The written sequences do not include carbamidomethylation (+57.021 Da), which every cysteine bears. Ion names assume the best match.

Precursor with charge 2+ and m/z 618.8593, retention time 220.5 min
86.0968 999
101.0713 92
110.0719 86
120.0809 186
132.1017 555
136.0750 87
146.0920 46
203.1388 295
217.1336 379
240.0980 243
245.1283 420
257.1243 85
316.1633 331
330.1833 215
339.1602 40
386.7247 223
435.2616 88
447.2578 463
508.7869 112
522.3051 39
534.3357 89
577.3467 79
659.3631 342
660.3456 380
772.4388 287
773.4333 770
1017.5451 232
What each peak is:
- 86.0968: Imm-L/I
- 773.4333: b7-NH3
- 132.1017: y1
- 447.2578: y4
- 245.1283: internal PF
- 660.3456: b6-NH3
- 217.1336: internal PF-CO
- 659.3631: b6-H2O
- 316.1633: internal PFA
- 203.1388: y2
- 772.4388: b7-H2O
- 240.0980: b2-NH3
- 1017.5451: b9-NH3
- 386.7247: b7-H2O(2+)
- 330.1833: b6-H2O(2+)
- 120.0809: Imm-F
- 508.7869: b9-H2O(2+)
- 101.0713: a1
- 435.2616: b8-H2O(2+)
- 110.0719: Imm-H
- 257.1243: b2
- 339.1602: b3-NH3
- 522.3051: b5-H2O
Proposed peptide: QQVALHLPFAL
Confidence: 90%
Monoisotopic mass: 1235.7026 Da
Precursor mass error: +1.1 ppm
Cleavages seen: 4 of 10
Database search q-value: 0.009
Protein: Homoserine kinase (thrB, Q88RK8)
Organism: Pseudomonas putida
Residues the ladder does not order: V3-L7, P8-F9

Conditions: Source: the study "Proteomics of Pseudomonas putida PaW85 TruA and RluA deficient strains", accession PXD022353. The biological material was derived from Pseudomonas putida KT2440. The sample: strain: PaW85 (KT2440 isogenic); material: whole cells; genotype: wild type; medium: M9 glucose + casamino acids; time: mid-log phase. The protein sample was treated with trypsin for digestion. The peptides were measured on LTQ Orbitrap XL.